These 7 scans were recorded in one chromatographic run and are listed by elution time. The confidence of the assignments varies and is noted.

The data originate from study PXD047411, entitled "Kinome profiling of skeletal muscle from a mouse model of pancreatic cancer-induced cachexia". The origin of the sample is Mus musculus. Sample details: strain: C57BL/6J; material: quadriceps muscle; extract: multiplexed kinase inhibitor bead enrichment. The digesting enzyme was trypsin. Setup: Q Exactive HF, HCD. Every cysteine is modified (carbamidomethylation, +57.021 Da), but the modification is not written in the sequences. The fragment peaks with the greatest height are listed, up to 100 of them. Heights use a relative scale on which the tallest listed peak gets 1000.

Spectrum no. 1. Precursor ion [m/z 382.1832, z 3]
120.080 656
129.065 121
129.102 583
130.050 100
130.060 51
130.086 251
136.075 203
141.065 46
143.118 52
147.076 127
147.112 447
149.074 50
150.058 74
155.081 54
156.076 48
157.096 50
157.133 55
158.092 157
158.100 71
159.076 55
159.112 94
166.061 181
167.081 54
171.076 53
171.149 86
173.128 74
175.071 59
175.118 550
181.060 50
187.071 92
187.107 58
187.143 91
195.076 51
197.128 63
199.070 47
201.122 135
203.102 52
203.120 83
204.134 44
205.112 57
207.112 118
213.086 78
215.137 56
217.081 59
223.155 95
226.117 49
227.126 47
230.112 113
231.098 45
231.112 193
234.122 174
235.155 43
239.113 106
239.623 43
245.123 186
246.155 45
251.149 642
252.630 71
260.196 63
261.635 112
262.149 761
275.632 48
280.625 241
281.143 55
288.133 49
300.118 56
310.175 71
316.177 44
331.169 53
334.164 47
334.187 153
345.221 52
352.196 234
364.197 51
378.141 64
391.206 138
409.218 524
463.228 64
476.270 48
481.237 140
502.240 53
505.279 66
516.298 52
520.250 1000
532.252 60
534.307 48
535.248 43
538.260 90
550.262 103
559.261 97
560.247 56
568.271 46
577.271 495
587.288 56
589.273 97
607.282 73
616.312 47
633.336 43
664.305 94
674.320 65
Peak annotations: y4 (520.250), y2 (262.149), imm. F (120.080), b2 (251.149), y1 (175.118), y3 (409.218), y5 (577.271), y5-17^2 (280.625), b3 (352.196), y2-17 (245.123), y1-17 (158.092), b3-18 (334.187), b4 (481.237), y3-18 (391.206), internal HT (239.113), b5-18 (550.262), y5-18 (559.261), a2 (223.155), y6 (664.305), internal TE-18 (213.086), b6-18 (607.282), b4-18 (463.228), internal ES (217.081), y3^2 (205.112), y5-17 (560.247), y4-18 (502.240), internal TE-28 (203.102), b5-18^2 (275.632), internal ES-18 (199.070), b5 (568.271), internal TE (231.098)
Potential peptides:
1) LHTESGE(-h2o)FSR, high
Mass error: -2.7 ppm
From protein: Myosin-4 (Myh4, Q5SX39)
Organism: Mus musculus

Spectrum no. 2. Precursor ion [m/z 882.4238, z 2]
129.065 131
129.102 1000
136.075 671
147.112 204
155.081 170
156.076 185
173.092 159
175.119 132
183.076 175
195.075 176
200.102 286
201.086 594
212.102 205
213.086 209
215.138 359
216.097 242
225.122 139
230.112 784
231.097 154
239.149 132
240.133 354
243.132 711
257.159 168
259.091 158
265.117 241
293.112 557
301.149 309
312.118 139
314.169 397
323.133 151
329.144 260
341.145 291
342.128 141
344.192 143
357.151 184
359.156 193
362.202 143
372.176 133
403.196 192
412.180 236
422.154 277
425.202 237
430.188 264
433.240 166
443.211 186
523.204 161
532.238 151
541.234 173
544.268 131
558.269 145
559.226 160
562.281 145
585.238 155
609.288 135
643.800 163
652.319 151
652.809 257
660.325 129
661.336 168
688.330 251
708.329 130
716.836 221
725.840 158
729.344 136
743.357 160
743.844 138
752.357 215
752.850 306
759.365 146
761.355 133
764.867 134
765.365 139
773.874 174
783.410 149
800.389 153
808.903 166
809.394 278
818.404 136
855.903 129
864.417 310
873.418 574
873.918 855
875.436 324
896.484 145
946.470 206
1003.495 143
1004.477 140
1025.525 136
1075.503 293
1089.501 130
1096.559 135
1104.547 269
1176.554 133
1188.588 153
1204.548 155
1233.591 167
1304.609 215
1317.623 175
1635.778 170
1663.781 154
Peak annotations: y1-18 (129.102), prec-17^2 (873.918), imm. Y (136.075), prec-18^2 (873.418), internal AEL (314.169), b2-17 (240.133), y8 (875.436), internal TQA (301.149), internal ETQ-18 (341.145), y14-18^2 (809.394), y10 (1104.547), internal QAE (329.144), y1 (147.112), internal ETQ (359.156), b3-17 (403.196), internal AELE (443.211), y14 (1635.778), b2 (257.159), y11 (1233.591), y4 (433.240), internal KYE(-h2o)E (532.238), y5 (562.281), y9 (1003.495), y3-18 (344.192), y3 (362.202), internal E(-h2o)ET (342.128), y14^2 (818.404), internal ELE (372.176), b2-18 (239.149), y5-18 (544.268)
Potential peptides:
1) QKYE(-h2o)ETQAELEASQK, moderate
2) QKYEE(-h2o)TQAELEASQK, very low
Same sequence; the site is what is uncertain.
From protein: Myosin-4 (Myh4, Q5SX39)
Organism: Mus musculus

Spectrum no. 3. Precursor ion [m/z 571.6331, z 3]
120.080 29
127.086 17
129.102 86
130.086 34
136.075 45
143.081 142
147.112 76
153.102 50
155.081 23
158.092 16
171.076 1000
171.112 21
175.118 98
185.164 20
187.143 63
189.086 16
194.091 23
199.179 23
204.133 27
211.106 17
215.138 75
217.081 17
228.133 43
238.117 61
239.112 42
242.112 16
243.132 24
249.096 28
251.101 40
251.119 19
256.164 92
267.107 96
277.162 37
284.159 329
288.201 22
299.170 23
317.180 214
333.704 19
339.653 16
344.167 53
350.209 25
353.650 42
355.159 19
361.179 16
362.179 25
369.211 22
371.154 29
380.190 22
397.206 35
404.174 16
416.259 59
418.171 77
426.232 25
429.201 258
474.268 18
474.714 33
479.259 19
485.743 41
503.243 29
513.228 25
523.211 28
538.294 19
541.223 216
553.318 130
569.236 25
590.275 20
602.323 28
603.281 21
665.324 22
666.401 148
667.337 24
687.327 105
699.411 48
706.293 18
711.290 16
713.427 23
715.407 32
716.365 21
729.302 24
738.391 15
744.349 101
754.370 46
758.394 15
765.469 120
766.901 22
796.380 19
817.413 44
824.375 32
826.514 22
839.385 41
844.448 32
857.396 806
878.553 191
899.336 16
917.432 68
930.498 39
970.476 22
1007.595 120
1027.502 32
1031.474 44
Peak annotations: y7 (878.553), y5 (666.401), y4 (553.318), y8 (1007.595), y6 (765.469), y1 (175.118), b8^2 (418.171), b3 (238.117), y3 (416.259), a2 (153.102), b7^2 (353.650), y4^2 (277.162), b9^2 (474.714), b6 (569.236), y2 (288.201), y13^2 (766.901), y5^2 (333.704), b7 (706.293), y1-17 (158.092), y13-17^2 (758.394), y12^2 (738.391)
Potential peptides:
1) T(-h2o)PGAMEHELVLHQLR, high
Mass error: -3.1 ppm

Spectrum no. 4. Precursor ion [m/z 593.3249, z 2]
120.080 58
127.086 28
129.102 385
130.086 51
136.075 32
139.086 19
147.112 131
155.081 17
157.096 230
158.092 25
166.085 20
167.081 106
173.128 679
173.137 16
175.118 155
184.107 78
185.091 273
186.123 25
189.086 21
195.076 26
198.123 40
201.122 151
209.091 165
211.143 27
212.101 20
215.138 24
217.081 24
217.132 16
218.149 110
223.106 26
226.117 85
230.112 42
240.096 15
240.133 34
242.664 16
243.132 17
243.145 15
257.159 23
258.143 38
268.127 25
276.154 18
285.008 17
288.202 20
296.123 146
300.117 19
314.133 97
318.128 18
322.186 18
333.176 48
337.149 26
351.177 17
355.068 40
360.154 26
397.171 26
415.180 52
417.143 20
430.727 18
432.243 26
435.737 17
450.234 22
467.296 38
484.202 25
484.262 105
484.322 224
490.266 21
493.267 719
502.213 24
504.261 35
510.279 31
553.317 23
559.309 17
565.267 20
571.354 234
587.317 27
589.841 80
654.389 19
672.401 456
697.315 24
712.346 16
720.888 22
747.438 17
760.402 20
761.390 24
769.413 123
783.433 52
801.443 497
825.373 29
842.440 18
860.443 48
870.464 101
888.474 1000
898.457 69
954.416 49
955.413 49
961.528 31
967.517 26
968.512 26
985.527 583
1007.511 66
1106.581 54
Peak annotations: y8 (888.474), y9^2 (493.267), a2 (173.128), y9 (985.527), y7 (801.443), y6 (672.401), internal PS (185.091), y5 (571.354), internal PS-28 (157.096), y4 (484.322), y1 (175.118), b2 (201.122), internal PSE-18 (296.123), internal PS-18 (167.081), y9-18^2 (484.262), y8-18 (870.464), internal PSE (314.133), y7-18 (783.433), internal PSET (415.180), y4-17 (467.296), internal LP (211.143), y9-18+i (968.512), y9-18 (967.517), y1-17 (158.092), internal SE (217.081), internal PSETS (502.213), y2-17 (257.159), internal TS (189.086), internal SET-18 (300.117), y6-18 (654.389), internal SET (318.128), y8-18^2 (435.737)
Potential peptides:
1) SLPSETSPLVR, very high
Mass error: -4.1 ppm
From protein: Titin (Ttn, A2ASS6)
Organism: Mus musculus

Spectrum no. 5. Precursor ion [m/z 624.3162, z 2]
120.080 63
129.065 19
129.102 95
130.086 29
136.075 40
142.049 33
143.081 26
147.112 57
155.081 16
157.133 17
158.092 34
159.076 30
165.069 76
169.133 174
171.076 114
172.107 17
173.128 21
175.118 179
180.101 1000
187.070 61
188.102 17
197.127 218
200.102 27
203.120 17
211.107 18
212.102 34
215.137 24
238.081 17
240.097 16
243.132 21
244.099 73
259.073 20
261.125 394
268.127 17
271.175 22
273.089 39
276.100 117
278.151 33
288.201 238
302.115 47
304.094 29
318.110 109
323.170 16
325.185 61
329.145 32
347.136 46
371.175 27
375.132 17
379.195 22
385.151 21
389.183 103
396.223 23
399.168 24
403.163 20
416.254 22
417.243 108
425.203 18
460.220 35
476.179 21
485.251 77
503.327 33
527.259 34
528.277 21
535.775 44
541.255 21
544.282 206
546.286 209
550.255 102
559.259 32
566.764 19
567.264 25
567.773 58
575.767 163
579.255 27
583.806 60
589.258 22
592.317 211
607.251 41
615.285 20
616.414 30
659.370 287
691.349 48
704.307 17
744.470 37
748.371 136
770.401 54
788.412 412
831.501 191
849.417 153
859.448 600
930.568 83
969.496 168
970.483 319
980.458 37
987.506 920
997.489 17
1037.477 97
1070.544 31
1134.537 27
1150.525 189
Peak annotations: y8 (987.506), y7 (859.448), y6 (788.412), b2 (261.125), y8-17 (970.483), y5 (659.370), y2 (288.201), b2-64 (197.127), prec-64^2 (592.317), y4 (546.286), y1 (175.118), y8-18 (969.496), internal M(ox)Q (276.100), y3 (417.243), b3 (389.183), y8-18^2 (485.251), b3-64 (325.185), y9^2 (567.773), y6-18 (770.401), internal M(ox)QA (347.136), y9-64^2 (535.775), b4 (460.220), y1-17 (158.092), y9-17^2 (559.259), internal QAE (329.145), y9-64 (1070.544), y9 (1134.537), internal QA (200.102), b3-18 (371.175), internal EI-28 (215.137), b4-64 (396.223), b5 (589.258), y2-17 (271.175), internal M(ox)QAE (476.179), internal EI (243.132), y4-18 (528.277), internal QA-28 (172.107)
Potential peptides:
1) LM(ox)QAEIEELR, very high
Mass error: -3.9 ppm
From protein: Myosin-4 (Myh4, Q5SX39)
Organism: Mus musculus

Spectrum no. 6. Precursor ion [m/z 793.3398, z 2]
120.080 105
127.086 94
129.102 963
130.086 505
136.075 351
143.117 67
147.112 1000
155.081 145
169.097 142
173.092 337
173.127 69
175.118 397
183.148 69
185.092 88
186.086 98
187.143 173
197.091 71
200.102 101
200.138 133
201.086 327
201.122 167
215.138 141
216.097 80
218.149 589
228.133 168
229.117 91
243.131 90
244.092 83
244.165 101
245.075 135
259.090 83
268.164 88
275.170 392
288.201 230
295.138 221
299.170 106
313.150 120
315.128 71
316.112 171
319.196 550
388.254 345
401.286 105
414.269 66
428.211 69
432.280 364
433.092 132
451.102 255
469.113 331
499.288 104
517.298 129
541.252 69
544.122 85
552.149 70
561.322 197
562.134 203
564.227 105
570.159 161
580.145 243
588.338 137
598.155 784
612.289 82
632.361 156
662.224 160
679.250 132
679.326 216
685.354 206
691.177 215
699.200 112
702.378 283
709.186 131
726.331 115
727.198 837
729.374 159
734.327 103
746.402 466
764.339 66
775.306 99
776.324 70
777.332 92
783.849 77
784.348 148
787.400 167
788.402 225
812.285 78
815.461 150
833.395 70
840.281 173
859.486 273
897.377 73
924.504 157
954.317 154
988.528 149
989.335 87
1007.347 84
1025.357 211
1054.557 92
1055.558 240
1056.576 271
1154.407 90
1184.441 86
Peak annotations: y1 (147.112), y1-18 (129.102), b6 (727.198), b5 (598.155), y2 (218.149), y3 (319.196), y1-17 (130.086), y7 (746.402), y4 (432.280), a2 (173.092), b4 (469.113), b2 (201.086), y8 (859.486), b4-18 (451.102), b5-18 (580.145), b9 (1025.357), y5 (561.322), internal LT-28 (187.143), b7 (840.281), b3 (316.112), internal IN (228.133), y2-17 (201.122), a5 (570.159), y7-17 (729.374), y6 (632.361), b8 (954.317), y9 (988.528), internal LT (215.138), internal ED (245.075), y2-18 (200.138), b6-18 (709.186), a6 (699.200), internal INA (299.170), internal NA (186.086), b10 (1154.407), internal EI (243.131), b9-18 (1007.347), internal EE (259.090), a7 (812.285), internal NAE (315.128), internal EINA (428.211), y4-18 (414.269)
Potential peptides:
1) AEDEEEINAELTAK plus an aluminium ion in place of three protons (+23.958 Da), site not determined, high

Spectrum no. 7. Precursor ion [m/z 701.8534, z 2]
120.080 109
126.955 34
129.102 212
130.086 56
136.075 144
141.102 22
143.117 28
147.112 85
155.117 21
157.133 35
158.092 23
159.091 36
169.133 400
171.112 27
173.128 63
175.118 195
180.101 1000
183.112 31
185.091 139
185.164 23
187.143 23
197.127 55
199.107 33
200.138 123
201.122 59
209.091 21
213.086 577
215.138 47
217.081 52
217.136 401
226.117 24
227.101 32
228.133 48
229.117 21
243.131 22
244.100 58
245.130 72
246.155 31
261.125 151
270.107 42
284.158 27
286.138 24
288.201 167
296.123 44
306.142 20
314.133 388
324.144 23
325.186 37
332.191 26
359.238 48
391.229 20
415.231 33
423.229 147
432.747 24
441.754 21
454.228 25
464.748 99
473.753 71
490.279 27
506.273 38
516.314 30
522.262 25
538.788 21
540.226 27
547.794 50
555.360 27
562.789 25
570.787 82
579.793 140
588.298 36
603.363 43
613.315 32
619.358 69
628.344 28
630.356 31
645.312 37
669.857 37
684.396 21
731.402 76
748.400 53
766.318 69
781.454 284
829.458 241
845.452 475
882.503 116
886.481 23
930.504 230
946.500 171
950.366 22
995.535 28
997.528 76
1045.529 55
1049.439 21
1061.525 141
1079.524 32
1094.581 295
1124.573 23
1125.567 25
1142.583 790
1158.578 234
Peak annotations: y7 (845.452), a2 (217.136), internal PDT (314.133), y10-64 (1094.581), y7-64 (781.454), y10 (1158.578), y1 (175.118), y8 (946.500), y7^2 (423.229), y9 (1061.525), y10^2 (579.793), y8-64 (882.503), y8-18^2 (464.748), y10-18^2 (570.787), y9-64 (997.528), b2 (245.130), y8^2 (473.753), y5 (619.358), y6 (748.400), y10-64^2 (547.794), y3 (359.238), internal PDT-18 (296.123), y4 (506.273), prec-64^2 (669.857), y11^2 (645.312), y11-64^2 (613.315), y2 (246.155), y5-64 (555.360), internal PDTPE (540.226), y9-18^2 (522.262), y1-17 (158.092), y8-64^2 (441.754), y6-64 (684.396), y7-64^2 (391.229)
Potential peptides:
1) IMPDTPEIM(ox)LAR, very high
Mass error: -5.2 ppm
From protein: Nebulin (Neb, A0A571BF58)
Organism: Mus musculus